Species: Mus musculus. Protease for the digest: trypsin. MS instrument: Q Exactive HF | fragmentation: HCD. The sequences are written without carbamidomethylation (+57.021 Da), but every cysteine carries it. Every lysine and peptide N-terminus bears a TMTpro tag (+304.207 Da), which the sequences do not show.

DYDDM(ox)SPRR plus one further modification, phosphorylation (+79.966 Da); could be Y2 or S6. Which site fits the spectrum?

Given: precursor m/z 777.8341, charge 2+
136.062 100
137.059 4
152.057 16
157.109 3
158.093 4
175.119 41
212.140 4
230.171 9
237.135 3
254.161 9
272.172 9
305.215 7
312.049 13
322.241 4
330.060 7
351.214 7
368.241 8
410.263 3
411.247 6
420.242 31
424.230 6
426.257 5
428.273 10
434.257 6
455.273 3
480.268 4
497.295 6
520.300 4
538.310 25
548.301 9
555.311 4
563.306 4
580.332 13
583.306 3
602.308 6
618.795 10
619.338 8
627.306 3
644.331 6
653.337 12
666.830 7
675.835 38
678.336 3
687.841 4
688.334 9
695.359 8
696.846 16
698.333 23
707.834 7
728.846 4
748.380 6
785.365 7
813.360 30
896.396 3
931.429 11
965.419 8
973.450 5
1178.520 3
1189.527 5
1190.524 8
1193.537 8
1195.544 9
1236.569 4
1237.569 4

So it is S6: DYDDM(ox)S(ph)PRR. Evidence: b2 at 583.306, b3 at 698.333 and b4 at 813.360. Fits S6. Does not fit Y2.

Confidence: 99%
Labelled peaks: {"175.119": "y1", "420.242": "b1", "813.360": "b4", "698.333": "b3", "428.273": "y3", "305.215": "whole tag", "785.365": "a4", "411.247": "y3-NH3", "497.295": "y4-H3PO4", "644.331": "y5-H3PO4", "555.311": "a2", "728.846": "parent-H3PO4(2+)", "158.093": "y1-NH3", "157.109": "y1-H2O", "583.306": "b2", "896.396": "b5-CH4SO", "410.263": "y3-H2O"}